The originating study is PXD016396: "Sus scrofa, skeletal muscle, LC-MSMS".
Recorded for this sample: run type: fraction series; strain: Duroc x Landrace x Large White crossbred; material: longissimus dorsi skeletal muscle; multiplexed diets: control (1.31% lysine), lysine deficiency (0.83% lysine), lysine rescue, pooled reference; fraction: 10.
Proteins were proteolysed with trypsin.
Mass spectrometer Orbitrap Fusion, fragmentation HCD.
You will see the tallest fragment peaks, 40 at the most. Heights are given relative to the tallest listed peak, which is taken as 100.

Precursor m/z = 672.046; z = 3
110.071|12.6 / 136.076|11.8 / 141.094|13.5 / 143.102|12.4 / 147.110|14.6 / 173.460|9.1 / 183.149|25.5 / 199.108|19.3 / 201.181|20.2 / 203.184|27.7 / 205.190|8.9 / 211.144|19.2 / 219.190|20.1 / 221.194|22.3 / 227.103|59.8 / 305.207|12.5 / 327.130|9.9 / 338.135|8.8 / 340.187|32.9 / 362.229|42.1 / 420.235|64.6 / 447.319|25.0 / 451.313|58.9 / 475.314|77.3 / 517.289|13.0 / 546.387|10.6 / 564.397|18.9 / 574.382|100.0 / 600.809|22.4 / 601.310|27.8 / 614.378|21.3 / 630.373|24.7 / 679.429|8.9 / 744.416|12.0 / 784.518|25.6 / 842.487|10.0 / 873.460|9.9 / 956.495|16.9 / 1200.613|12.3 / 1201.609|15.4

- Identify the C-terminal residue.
  It is lysine (K).

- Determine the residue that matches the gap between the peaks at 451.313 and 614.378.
  Observed 163.065, residue mass 163.063, matched to tyrosine (Y).

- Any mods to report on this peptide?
  Yes, the peptide has an iTRAQ 8-plex tag on the N-terminus and an iTRAQ 8-plex tag on K12.

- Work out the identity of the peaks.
    136.076 immonium Y
  420.235 b1
  451.313 y1
  517.289 b2
  614.378 y2
  630.373 b3
  744.416 b4
  842.487 y4
  873.460 b5
  956.495 b6-H2O

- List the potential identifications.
  (itraq8)-DPLNETVVDLYK(itraq8) [confident]

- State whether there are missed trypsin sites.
  None present.

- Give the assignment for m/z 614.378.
  It is y2 at m/z 614.378: the last 2 residues (YK), charge 1+.

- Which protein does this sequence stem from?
  Myosin-7 (MYH7, P79293), residues 599 to 610; it is shared, with other genes numbering 15.

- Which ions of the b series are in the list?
  b1, b2, b3, b4 and b5.